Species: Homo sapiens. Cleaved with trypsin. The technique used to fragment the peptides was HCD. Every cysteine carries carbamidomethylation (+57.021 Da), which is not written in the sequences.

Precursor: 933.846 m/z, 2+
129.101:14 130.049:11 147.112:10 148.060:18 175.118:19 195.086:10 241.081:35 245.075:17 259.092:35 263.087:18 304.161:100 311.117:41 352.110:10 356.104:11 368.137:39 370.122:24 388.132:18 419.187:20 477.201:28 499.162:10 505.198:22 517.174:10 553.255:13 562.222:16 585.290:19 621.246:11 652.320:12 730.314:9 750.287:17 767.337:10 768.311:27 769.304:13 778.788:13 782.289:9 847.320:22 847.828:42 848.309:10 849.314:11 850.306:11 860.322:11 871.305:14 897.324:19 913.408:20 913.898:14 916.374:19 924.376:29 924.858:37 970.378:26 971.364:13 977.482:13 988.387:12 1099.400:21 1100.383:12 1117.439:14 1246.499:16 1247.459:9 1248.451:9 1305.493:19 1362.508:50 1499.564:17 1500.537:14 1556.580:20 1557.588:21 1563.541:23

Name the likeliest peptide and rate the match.
[Acetyl]-MHGHGGYDSDFSDDER, 90%

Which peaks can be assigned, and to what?
y2+ 304.161
y12+ 1362.508
y15++ isotope 847.828
b2+ 311.117
b3+ 368.137
parent-H2O++ 924.858
a4+ 477.201
y6+ 768.311
y8+ 970.378
b14+ 1563.541
b4+ 505.198
y15++ 847.320
b10+ 1099.400
y14+ isotope 1557.588
y3+ 419.187
y14+ 1556.580
y11+ 1305.493
y1+ 175.118
b8+ 897.324
y13+ 1499.564
internal-DE 245.075
y13++ 750.287
b5+ 562.222
y14++ 778.788
y5+ 621.246
internal-HG 195.086
b7+ 782.289
y10+ 1248.451

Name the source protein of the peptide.
Protein FRA10AC1 (FRA10AC1, Q70Z53), residues 1 to 16.

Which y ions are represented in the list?
y1, y2, y3, y5, y6, y8, y10, y11, y12, y13, y14 and y15.

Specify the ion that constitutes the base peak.
Assignment for m/z 304.161: y2+, i.e. the last 2 residues (ER), charge 1+.